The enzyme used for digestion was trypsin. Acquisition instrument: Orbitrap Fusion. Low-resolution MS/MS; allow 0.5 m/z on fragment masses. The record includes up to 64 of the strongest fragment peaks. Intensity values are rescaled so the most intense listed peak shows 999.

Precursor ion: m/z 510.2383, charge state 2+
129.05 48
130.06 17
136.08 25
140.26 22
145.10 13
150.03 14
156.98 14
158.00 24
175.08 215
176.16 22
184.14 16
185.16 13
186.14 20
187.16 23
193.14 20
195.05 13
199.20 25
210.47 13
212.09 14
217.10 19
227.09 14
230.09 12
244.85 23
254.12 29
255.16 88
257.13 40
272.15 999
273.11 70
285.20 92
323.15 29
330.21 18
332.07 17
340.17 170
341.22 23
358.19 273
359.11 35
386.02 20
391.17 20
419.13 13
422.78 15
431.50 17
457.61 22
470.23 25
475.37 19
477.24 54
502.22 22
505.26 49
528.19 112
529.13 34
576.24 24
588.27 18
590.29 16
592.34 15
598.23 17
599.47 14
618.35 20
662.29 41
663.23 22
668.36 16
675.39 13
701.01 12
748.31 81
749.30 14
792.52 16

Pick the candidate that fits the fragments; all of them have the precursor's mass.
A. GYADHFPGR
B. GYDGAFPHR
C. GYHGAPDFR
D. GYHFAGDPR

GYHFAGDPR, option D. Matched b and y ions stand at 3 for A, 2 for B, 5 for C and 9 for D.

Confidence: 0.99
Annotated peaks: y1 at 175.08 | y2 at 272.15 | y6 at 662.29 | b3 at 358.19 | b4 at 505.26 | b5 at 576.24 | b7 at 748.31 | y1-NH3 at 158.00 | y2-H2O at 254.12 | y2-NH3 at 255.16 | b3-H2O at 340.17 | a4 at 477.24 | Y immonium at 136.08 | b3 iso1 at 359.11 | y6 iso1 at 663.23 | b7 iso1 at 749.30